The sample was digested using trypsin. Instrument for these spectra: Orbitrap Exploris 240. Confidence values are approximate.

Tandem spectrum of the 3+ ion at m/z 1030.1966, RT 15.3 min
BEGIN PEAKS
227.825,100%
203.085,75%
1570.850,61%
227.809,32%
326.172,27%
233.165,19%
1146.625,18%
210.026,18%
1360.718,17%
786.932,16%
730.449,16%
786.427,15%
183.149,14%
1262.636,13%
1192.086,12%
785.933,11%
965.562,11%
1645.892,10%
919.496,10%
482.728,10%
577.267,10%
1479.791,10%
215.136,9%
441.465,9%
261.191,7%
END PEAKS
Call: IFSGTGGYMGLSFSIPIDVAMDVVDQLKK
Confidence in the match: tentative
Competing matches: none close
Observed mass: 3087.568 Da
Fragment annotation:
a2	233.165
internal PID	326.172
y6	730.449
y14 2+	785.933
y10	1146.625
y12	1360.718
y14	1570.850